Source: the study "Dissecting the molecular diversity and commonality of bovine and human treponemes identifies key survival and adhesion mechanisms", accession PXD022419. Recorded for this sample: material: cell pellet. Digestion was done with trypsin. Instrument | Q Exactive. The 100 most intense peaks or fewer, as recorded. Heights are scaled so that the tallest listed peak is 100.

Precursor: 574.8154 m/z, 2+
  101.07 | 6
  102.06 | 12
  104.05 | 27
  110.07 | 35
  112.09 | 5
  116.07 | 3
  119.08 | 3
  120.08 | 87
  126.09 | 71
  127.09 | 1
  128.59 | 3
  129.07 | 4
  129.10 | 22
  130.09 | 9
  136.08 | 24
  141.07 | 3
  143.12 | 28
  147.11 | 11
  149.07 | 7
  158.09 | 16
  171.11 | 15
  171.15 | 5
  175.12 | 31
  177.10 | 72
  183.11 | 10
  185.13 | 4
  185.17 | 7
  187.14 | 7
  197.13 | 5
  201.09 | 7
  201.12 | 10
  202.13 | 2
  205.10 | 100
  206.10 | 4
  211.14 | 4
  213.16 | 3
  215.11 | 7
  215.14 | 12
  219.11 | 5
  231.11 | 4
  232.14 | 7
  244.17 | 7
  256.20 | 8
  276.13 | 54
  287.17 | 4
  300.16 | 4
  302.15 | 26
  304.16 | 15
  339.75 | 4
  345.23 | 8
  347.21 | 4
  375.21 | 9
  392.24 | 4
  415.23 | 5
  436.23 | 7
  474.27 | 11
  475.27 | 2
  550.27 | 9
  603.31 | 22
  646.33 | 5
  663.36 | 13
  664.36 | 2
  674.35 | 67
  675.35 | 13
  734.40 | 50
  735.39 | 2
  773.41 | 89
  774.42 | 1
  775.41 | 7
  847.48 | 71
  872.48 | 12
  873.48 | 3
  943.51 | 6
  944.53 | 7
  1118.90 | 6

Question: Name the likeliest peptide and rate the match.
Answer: [Acetyl]-MKIAINGFGR
How sure: 95%

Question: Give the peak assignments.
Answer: 104.05 [imm(M)], 112.09 [imm(R-17)], 120.08 [imm(F)], 158.09 [y1-17], 175.12 [y1], 215.11 [y2-17], 232.14 [y2], 302.15 [b2], 415.23 [b3], 436.23 [y4], 550.27 [y5], 646.33 [y6-17], 663.36 [y6], 664.36 [y6 M+1], 734.40 [y7], 735.39 [y7 M+1], 847.48 [y8]
Likely also present: GFAVVAEELGR, charge 2, m/z 574.31; its peaks: 205.10 [b2], 276.13 [b3], 345.23 [y3], 375.21 [b4], 474.27 [b5], 603.31 [y5], 674.35 [b7], 773.41 [y7]